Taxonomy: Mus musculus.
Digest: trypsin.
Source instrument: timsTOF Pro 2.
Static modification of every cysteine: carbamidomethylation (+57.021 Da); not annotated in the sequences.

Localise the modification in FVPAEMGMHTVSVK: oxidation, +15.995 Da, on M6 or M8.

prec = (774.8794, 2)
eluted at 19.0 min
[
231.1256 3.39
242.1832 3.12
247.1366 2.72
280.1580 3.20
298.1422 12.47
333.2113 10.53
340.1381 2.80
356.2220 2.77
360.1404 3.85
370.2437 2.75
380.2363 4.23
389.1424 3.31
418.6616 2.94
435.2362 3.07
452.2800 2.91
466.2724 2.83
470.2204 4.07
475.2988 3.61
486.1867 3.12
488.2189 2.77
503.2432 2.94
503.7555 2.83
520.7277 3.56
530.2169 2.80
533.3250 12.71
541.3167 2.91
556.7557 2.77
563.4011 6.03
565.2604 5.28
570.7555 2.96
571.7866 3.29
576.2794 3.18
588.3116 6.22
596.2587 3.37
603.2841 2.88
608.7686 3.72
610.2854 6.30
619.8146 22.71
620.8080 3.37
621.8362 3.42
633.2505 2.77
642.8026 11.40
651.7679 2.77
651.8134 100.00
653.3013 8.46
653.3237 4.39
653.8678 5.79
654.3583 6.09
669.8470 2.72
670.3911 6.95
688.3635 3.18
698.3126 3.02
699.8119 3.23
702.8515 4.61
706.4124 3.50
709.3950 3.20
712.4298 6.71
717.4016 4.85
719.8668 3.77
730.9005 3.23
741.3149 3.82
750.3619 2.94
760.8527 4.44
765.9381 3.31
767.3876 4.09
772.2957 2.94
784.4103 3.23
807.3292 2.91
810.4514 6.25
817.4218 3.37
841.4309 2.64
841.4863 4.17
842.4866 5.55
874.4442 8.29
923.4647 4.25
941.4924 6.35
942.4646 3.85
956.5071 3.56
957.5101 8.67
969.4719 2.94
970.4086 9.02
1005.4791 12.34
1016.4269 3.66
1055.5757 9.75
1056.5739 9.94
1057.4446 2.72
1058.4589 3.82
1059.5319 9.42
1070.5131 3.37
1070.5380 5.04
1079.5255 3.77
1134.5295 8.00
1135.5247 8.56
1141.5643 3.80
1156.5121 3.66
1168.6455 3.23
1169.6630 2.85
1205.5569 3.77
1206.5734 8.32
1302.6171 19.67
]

It is on M8, making the peptide FVPAEMGM[+15.9949]HTVSVK. The ions y7 at 817.4218 and y8 at 874.4442 fit M8 and not M6.

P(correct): 98%
Assignments:
- y3, 333.2113
- y5, 533.3250
- y6, 670.3911
- y7, 817.4218
- y8, 874.4442
- y9, 1005.4791
- y9++, 503.2432
- y10, 1134.5295
- y11, 1205.5569
- y11++, 603.2841
- y12, 1302.6171
- y12++, 651.8134
- b9, 1016.4269
- b11++, 608.7686
- y11-CH4SO, 1141.5643
- y12-CH4SO++, 619.8146
- y12-H2O++, 642.8026
- y10 isotope, 1135.5247